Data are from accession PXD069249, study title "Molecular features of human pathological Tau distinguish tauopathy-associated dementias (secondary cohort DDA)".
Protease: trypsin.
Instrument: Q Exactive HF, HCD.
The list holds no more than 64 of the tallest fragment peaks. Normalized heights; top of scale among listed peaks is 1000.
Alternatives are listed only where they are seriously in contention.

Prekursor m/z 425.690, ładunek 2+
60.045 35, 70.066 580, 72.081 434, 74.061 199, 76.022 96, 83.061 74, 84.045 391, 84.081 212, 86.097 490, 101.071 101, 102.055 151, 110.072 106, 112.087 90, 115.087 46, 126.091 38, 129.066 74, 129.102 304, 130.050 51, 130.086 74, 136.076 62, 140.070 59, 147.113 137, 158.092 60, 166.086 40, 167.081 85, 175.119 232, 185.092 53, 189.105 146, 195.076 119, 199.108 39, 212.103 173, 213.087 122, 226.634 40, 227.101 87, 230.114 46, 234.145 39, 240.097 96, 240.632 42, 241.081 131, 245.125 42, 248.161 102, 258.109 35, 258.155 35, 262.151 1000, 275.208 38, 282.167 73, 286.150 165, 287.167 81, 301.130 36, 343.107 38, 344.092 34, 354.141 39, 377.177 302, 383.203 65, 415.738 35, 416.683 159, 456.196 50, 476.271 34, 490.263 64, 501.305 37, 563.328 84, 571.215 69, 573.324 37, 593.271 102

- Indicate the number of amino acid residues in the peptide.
  Residues: 7.

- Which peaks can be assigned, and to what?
    175.119 y1 +R
  262.151 y2 +S
  377.177 y3 +D
  490.263 y4 +L
  593.271 y5 +C
  258.109 b2 +QE
  158.092 y1-NH3
  245.125 y2-NH3
  240.097 b2-H2O
  241.081 b2-NH3
  343.107 b3-H2O
  344.092 b3-NH3
  456.196 b4-H2O
  571.215 b5-H2O
  101.071 a1
  230.114 a2
  416.683 parent-H2O^2+
  60.045 Imm-S
  84.045 Imm-E-H2O
  86.097 Imm-L/I
  102.055 Imm-E
  112.087 Imm-R-NH3

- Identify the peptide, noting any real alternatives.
  QECLDSR
ID confidence: very strong, 99%

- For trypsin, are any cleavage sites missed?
  No missed cleavages.